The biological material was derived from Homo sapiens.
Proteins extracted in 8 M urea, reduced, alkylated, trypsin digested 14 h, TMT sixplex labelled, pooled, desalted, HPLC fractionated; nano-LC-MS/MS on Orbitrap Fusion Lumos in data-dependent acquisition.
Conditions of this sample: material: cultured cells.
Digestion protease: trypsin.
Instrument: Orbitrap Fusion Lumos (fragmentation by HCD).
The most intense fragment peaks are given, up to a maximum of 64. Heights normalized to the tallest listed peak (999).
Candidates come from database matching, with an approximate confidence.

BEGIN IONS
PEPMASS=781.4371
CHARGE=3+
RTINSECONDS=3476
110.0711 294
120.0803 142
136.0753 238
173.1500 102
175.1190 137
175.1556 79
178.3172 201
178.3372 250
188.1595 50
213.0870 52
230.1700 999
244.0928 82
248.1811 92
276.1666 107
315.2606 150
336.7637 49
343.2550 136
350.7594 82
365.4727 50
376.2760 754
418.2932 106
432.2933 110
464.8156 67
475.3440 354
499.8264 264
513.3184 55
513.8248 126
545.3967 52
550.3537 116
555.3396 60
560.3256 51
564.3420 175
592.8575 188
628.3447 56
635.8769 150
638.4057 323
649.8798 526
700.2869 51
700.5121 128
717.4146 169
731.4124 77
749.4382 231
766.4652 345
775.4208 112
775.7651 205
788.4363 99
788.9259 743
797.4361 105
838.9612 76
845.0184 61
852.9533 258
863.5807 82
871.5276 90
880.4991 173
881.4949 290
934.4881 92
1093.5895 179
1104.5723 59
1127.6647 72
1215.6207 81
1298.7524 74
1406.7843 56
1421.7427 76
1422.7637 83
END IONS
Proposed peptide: [TMT6plex]-LK[TMT6plex]YYTGNYDQYVK[TMT6plex] (99%)
Calculated monoisotopic mass: 2341.2927 Da; Precursor error: -1.4 ppm; Matched intensity: 63%; Bonds covered: 12 of 12; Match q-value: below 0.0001; Protein match: ATP-binding cassette sub-family F member 2 (ABCF2, Q9UG63); Species: Homo sapiens; Observed mass: 2341.289 Da; Order taken from the database: none
Explained peaks: 230.17 (whole tag), 376.28 (y1), 788.93 (b9(2+)), 649.88 (b7(2+)), 475.34 (y2), 766.47 (y4), 638.41 (y3), 881.49 (y5), 852.95 (b10(2+)), 136.08 (imm. Y), 749.44 (y4-NH3), 775.77 (prec-NH3(3+)), 592.86 (b6(2+)), 564.34 (b5(2+)), 315.26 (a1), 343.26 (b1), 700.51 (b2), 513.82 (b4(2+)), 432.29 (b3(2+)), 934.49 (b11(2+)), 244.09 (int. DQ), 350.76 (b2(2+)), 863.58 (b3), 1215.62 (y8), 731.41 (b8(2+)), 1298.75 (b7), 555.34 (b5-H2O(2+))